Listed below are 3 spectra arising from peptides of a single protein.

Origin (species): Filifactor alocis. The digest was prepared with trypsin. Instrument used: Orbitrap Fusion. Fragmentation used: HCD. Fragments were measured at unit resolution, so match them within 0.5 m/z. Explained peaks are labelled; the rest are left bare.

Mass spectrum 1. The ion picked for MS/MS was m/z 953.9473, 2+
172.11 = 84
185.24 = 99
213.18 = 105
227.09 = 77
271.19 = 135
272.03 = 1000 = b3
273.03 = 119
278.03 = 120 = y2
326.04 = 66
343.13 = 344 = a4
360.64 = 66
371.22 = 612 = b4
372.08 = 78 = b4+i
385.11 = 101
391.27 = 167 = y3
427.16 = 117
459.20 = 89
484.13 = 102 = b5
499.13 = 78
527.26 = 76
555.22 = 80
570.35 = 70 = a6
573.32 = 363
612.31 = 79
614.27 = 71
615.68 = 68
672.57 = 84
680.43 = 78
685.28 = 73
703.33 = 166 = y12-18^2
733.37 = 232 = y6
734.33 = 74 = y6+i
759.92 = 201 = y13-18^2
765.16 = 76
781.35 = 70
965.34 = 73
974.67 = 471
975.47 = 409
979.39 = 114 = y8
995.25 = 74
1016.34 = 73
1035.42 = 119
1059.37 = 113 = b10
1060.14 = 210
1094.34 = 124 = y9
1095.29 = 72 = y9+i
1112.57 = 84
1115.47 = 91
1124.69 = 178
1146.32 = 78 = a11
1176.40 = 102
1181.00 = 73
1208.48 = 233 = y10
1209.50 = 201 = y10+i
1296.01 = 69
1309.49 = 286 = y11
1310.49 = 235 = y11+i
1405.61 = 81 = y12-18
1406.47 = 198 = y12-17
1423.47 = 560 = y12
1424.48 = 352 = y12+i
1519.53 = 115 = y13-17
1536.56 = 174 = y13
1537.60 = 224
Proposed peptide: GDVVINTNDMDDQVLMK - high, 99%

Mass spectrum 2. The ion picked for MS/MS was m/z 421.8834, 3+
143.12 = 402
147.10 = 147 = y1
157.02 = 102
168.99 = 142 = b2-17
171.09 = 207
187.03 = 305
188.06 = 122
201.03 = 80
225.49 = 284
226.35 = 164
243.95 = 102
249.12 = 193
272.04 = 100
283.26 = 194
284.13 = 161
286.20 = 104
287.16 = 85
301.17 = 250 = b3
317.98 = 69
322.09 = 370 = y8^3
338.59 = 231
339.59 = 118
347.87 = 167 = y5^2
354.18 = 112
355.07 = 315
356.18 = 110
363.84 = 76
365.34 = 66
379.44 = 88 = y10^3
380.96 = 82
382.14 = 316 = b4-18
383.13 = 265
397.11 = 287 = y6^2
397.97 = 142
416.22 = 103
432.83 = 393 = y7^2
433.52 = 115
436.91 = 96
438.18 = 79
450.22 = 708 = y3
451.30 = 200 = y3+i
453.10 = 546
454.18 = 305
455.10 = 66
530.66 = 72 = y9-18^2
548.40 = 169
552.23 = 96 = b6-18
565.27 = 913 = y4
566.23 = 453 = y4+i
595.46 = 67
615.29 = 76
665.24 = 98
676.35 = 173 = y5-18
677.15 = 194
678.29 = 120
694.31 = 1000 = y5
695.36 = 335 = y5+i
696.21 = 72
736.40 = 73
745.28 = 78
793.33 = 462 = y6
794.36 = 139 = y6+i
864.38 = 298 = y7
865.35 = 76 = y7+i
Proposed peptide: QGDVAVEDFRK - high, 99%

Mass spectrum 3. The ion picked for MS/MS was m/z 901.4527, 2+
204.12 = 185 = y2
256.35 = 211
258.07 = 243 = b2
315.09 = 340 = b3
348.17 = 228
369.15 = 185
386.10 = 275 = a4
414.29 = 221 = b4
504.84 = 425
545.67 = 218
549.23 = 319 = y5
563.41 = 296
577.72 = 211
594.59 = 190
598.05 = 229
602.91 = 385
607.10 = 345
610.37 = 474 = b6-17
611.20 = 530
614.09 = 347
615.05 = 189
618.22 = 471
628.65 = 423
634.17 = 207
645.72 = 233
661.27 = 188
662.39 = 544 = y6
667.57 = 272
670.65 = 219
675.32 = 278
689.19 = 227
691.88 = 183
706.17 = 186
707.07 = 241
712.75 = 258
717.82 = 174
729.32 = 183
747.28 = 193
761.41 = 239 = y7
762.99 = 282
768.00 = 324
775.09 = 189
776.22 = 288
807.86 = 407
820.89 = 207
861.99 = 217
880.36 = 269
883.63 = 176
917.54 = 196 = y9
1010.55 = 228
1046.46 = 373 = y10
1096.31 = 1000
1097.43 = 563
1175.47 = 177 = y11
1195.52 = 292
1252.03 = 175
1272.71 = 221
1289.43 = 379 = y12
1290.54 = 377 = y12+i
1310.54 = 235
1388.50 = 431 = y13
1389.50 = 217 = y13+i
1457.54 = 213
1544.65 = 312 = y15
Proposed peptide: WAGVVNEEGVVLSEEGK - high, 99%

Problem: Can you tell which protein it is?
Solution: Glutamate--tRNA ligase (gltX, D6GU14).

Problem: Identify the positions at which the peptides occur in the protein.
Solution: WAGVVNEEGVVLSEEGK (62-78), GDVVINTNDMDDQVLMK (178-194), QGDVAVEDFRK (262-272).

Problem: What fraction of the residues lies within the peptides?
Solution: Of 495 residues, they cover 45 (9%).